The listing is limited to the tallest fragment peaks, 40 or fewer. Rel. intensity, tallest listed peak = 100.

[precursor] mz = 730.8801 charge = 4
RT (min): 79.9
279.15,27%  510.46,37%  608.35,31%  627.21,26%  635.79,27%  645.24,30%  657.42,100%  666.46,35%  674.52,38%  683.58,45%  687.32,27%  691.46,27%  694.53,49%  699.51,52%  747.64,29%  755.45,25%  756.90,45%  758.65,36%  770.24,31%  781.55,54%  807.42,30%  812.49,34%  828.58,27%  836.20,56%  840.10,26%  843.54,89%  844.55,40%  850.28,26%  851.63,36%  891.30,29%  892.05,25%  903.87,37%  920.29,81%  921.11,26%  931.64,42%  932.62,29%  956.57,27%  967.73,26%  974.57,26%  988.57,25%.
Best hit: RAEPHVLLLDAGDQYQGTIWFTVYK (90%)
Modifications: none; Chemical formula: C136H202N34O38; Calculated monoisotopic mass: 2919.4919 Da; Precursor mass error: -0.2 ppm; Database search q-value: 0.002; Source protein: 5'-nucleotidase ecto (NT5E, A0AC11AXC4); Precursor neutral mass: 2919.491 Da
Peak identities: 510.46 y4; 608.35 b11++; 657.42 y5; 694.53 b13++; 758.65 b14++; 840.10 b15++; 843.54 y6; 844.55 y6 isotope; 903.87 b16++; 956.57 y7

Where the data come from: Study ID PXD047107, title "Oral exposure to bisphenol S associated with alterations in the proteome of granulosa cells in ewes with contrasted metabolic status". The origin of the sample is Ovis aries. Sample details: strain: Ile-de-France; material: granulosa cells from preovulatory follicles; fraction: gel band 1. Enzymatic digestion was performed using trypsin. Spectra from LTQ Orbitrap Velos. Low-resolution MS/MS; allow 0.5 m/z on fragment masses.